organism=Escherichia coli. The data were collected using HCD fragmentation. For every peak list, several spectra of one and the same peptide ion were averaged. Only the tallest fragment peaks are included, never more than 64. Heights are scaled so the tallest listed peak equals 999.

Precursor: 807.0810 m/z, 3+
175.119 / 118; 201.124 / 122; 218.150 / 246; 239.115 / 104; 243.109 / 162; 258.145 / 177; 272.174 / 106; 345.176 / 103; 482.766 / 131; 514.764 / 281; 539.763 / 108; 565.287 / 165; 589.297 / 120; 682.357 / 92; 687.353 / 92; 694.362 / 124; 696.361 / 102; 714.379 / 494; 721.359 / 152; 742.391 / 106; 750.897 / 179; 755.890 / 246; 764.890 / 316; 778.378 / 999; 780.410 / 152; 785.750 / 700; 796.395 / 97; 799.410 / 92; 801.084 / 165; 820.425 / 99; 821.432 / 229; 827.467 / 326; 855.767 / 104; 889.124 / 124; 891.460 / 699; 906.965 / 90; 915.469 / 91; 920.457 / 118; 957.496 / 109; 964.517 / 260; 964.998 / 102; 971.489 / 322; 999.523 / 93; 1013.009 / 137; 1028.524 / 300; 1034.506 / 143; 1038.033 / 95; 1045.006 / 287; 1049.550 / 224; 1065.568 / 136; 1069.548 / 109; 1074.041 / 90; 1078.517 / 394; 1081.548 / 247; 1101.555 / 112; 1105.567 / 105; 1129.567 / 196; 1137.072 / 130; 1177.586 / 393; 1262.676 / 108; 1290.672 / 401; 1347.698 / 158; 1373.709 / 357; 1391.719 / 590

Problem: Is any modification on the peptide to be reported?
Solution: Yes, it is modified: oxidation on M19.

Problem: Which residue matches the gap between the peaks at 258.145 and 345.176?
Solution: The difference is 87.031, which corresponds to serine (S), residue mass 87.032.

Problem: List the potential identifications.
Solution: SGISFVDRSEVLTHIGNEM(+15.99)LAK
Probability correct: 99%

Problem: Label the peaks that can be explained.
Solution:
m/z 778.378: y(7)
m/z 785.750: precursor-CH4SO(3+)
m/z 891.460: y(8)
m/z 1391.719: b(13)
m/z 714.379: y(7)-CH4SO
m/z 1290.672: b(12)
m/z 1078.517: b(10)
m/z 1177.586: b(11)
m/z 1373.709: b(13)-H2O
m/z 827.467: y(8)-CH4SO
m/z 971.489: b(18)(2+)
m/z 764.890: b(14)(2+)
m/z 1028.524: y(9)
m/z 1045.006: b(19)(2+)
m/z 514.764: y(9)(2+)
m/z 964.517: y(9)-CH4SO
m/z 1081.548: y(19)(2+)
m/z 218.150: y(2)
m/z 755.890: b(14)-H2O(2+)
m/z 821.432: b(15)(2+)
m/z 1049.550: y(19)-CH4SO(2+)
m/z 1129.567: y(10)
m/z 258.145: b(3)
m/z 565.287: y(10)(2+)
m/z 801.084: precursor-H2O(3+)
m/z 721.359: y(6)
m/z 1065.568: y(10)-CH4SO
m/z 482.766: y(9)-CH4SO(2+)
m/z 1137.072: b(21)(2+)
m/z 201.124: y(2)-NH3
m/z 589.297: b(11)(2+)
m/z 1101.555: b(20)(2+)
m/z 539.763: b(10)(2+)
m/z 1262.676: a(12)
m/z 239.115: int(TH)
m/z 345.176: b(4)
m/z 696.361: b(13)(2+)
m/z 1038.033: y(18)(2+)
m/z 687.353: b(13)-H2O(2+)
m/z 906.965: b(17)(2+)

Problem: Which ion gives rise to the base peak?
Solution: At m/z 778.378: y(7), corresponding to the last 7 residues (GNEMLAK), charge 1+.

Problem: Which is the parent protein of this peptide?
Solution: PTS system galactitol-specific EIIA component (gatA, P69828), residues 8 to 29.